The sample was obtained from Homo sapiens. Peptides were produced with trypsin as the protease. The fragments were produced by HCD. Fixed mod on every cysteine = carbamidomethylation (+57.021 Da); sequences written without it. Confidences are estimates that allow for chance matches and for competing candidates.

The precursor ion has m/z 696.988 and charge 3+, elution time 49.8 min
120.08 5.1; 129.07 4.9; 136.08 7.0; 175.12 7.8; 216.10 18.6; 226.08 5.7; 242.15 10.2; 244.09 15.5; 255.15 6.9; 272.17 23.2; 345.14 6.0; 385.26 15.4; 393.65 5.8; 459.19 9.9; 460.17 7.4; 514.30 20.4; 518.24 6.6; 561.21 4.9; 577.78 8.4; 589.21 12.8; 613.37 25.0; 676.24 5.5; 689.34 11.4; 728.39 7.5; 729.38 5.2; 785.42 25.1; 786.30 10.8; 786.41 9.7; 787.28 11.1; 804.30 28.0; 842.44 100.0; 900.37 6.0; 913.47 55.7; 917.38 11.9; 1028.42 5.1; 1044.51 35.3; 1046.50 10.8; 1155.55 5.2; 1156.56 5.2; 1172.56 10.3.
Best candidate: NETDESQIQMAGGDVELPR (prob. 99%)
Modifications: none; Elemental formula: C84H137N25O35S; Cleavages seen: 17 of 18
Ion assignments: y1 at 175.12, y2 at 272.17, y3 at 385.26, y4 at 514.30, y5 at 613.37, y6 at 728.39, y7 at 785.42, y8 at 842.44, y9 at 913.47, y10 at 1044.51, y11 at 1172.56, b2 at 244.09, b3 at 345.14, b4 at 460.17, b5 at 589.21, b6 at 676.24, b7 at 804.30, b8 at 917.38, y2-NH3 at 255.15, y11-NH3 at 1155.55, y11-H2O++ at 577.78, b2-H2O at 226.08, b7-H2O at 786.30, b9-NH3 at 1028.42, a2 at 216.10, a5 at 561.21, internal AG at 129.07, internal QI at 242.15, y11-NH3 isotope at 1156.56